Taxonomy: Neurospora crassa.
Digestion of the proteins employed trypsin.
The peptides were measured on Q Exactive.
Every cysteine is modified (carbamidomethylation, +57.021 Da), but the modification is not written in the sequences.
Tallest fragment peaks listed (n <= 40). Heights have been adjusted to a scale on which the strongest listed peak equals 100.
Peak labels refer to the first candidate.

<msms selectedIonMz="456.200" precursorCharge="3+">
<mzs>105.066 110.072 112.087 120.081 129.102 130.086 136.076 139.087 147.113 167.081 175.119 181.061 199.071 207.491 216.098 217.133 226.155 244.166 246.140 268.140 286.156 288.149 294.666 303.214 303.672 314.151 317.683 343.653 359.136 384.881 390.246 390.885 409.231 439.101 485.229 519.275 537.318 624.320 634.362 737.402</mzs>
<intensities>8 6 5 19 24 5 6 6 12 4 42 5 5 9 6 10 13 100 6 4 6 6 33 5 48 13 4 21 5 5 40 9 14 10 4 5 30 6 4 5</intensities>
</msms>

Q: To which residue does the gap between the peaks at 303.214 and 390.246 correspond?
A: The gap equals 87.032 and corresponds to serine (S), which has a residue mass of 87.032.

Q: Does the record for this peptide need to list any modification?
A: Yes. Present: phosphorylation on S3 and phosphorylation on S5.

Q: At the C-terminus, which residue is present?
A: It is arginine (R).

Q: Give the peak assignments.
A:
m/z 175.119: y1 +R
m/z 303.214: y2 +K
m/z 390.246: y3 +S
m/z 537.318: y4 +F
m/z 634.362: y5 +P
m/z 317.683: y5^2
m/z 286.156: b2 +ER
m/z 268.140: b2-H2O
m/z 112.087: R-NH3 immonium
m/z 120.081: F immonium

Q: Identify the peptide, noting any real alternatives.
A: ERS[Phospho]LS[Phospho]PFSKR [confident, 99%]

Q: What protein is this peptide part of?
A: Zinc knuckle-domain-containing protein (NCU01017, Q1K8D2), residues 276 to 285.